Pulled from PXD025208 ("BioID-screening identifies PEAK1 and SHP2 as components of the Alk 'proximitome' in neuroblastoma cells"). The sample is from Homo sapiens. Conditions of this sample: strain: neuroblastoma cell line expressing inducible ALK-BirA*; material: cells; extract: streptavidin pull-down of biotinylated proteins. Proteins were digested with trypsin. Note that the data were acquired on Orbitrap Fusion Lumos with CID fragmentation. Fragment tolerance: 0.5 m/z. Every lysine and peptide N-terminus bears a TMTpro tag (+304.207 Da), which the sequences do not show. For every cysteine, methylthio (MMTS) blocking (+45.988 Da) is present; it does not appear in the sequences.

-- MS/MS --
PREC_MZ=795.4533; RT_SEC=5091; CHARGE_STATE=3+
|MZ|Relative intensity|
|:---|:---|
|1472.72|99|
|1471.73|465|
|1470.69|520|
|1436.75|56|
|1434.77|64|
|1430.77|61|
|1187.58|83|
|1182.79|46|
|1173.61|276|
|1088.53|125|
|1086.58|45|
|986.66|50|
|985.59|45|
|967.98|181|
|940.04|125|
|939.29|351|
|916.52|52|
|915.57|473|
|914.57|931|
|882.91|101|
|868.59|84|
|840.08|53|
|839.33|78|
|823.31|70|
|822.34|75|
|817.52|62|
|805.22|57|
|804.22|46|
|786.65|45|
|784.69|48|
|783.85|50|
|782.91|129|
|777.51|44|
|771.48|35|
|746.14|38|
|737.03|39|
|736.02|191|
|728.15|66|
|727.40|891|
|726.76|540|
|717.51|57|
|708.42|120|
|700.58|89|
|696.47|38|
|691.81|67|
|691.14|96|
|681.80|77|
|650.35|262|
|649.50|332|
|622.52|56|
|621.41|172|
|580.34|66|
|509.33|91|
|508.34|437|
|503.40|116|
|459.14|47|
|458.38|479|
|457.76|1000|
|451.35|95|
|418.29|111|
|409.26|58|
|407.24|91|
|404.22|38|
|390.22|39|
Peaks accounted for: y1 +K (451.35), y2 +G (508.34), y3 +L (621.41), y5 +PV (817.52), y5(2+) (409.26), y6 +P (914.57), y6(2+) (457.76), y7 +A (985.59), y8 +T (1086.58), y14(2+) (868.59), b11(2+) (700.58), b12 +A (1470.69), b12(2+) (736.02), b15(2+) +PPV (882.91), b16(2+) +L (939.29), b17(2+) +G (967.98), b12-H2O(2+) (726.76), b4 or b10(2+) (649.50), y2 isotope (509.33), y3 isotope (622.52), y6 isotope (915.57), b12 isotope (1471.73)
Call: TSGVPSGFNFTAPPVLGK
Confidence in the match: 99%
Lower-ranked matches: n/a
Elemental formula: C98[13C]14H176N22[15N]4O30; Precursor mass error: -0.7 ppm; Intensity explained: 58%; Bond coverage: 8 of 17; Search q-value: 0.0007; Taxon: Homo sapiens; Neutral mass: 2383.338 Da